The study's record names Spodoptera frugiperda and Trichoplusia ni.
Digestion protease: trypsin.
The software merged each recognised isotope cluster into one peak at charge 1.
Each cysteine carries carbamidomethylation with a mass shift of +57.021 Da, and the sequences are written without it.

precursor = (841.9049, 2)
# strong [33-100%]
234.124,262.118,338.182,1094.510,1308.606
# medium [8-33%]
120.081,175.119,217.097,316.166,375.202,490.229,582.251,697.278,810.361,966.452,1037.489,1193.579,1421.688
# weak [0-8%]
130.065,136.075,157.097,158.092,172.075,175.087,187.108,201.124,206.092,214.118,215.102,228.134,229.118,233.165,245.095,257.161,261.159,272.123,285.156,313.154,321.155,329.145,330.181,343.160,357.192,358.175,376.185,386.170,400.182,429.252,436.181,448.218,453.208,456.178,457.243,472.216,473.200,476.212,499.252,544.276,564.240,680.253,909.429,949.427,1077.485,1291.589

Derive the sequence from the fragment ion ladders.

Taking the precursor at m/z 841.9049 with its charge of 2+, we get a neutral mass of 1681.795 Da.

y ions in order from the C-terminus, measured from water plus a proton (19.018):
y1 175.119: +156.101 = R
y2 338.182: +163.063 = Y
y3 453.208: +115.026 = D
y4 582.251: +129.043 = E
y5 697.278: +115.027 = D
y6 810.361: +113.083 = L/I
y7 909.429: +99.068 = V
y8 966.452: +57.023 = G
y9 1037.489: +71.037 = A
y10 1094.510: +57.021 = G
y11 1193.579: +99.069 = V
y12 1308.606: +115.027 = D
y13 1421.688: +113.082 = L/I
How far from the last y ion to MH+? 261.11 = a gap (could be F + N, in either order)

Starting from a proton (1.007), the b series reads from the N-terminus:
b2 262.118: +261.111 = a gap (could be F + N, in either order)
b3 375.202: +113.084 = L/I
b4 490.229: +115.027 = D

That gives <gap 261.111>LDVGAGVLDEDYR; these steps do not settle the rest. L stands for leucine or isoleucine, which have the same mass.

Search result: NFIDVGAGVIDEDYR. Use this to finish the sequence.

261.111 = NF (calculated 261.111)
Total: 1681.795 Da calculated, 1681.795 Da from the precursor.

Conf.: 99%
Peak identities:
* 175.119 = y1
* 338.182 = y2
* 453.208 = y3
* 582.251 = y4
* 697.278 = y5
* 810.361 = y6
* 909.429 = y7
* 966.452 = y8
* 1037.489 = y9
* 1094.510 = y10
* 1193.579 = y11
* 1308.606 = y12
* 1421.688 = y13
* 262.118 = b2
* 375.202 = b3
* 490.229 = b4
* 158.092 = y1-NH3
* 321.155 = y2-NH3
* 436.181 = y3-NH3
* 564.240 = y4-H2O
* 680.253 = y5-NH3
* 949.427 = y8-NH3
* 1077.485 = y10-NH3
* 1291.589 = y12-NH3
* 245.095 = b2-NH3
* 357.192 = b3-H2O
* 358.175 = b3-NH3
* 472.216 = b4-H2O
* 473.200 = b4-NH3
* 234.124 = a2
* 157.097 = int VG
* 187.108 = int DV-CO
* 201.124 = int ID-CO
* 215.102 = int DV
* 228.134 = int VGA
* 229.118 = int ID
* 233.165 = int FI-CO
* 261.159 = int FI
* 272.123 = int DVG
* 285.156 = int VGAG
* 343.160 = int DVGA
* 376.185 = int FID
* 120.081 = imm F
* 136.075 = imm Y